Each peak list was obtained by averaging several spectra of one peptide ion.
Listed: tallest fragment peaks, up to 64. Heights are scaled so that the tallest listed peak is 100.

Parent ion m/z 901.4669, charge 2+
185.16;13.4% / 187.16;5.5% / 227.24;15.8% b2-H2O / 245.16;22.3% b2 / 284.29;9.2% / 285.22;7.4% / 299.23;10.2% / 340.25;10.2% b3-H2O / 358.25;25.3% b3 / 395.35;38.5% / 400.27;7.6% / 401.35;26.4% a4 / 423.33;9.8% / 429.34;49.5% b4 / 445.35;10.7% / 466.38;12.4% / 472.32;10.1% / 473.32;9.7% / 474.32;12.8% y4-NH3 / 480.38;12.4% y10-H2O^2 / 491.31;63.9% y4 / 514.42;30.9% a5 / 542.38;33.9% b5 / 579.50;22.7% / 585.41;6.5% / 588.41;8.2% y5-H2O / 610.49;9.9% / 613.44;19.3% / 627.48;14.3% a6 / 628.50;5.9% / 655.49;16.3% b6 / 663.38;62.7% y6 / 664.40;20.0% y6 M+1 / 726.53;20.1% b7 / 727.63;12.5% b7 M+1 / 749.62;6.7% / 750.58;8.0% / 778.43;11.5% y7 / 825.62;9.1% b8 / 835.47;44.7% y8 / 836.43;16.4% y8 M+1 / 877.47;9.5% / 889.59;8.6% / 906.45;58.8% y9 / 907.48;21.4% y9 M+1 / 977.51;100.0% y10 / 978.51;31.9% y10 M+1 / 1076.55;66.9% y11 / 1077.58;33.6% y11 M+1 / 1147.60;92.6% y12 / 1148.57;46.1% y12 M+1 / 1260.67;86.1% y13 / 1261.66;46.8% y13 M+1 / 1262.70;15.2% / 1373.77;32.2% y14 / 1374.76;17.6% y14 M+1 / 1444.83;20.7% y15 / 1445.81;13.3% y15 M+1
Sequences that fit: {"FPLAILAVAAGDGDQGMR": 0.99}
Modifications: none
Formula: C79H128N22O24S
Monoisotopic mass: 1800.9193 Da
Cleavages seen: 12 of 17
Stretches of unproven order: F1-P2, G13-D14, Q15-R18

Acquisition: The biological material was derived from Zea mays. Fragmentation technique: HCD. Fragment m/z values are accurate only to about 0.5.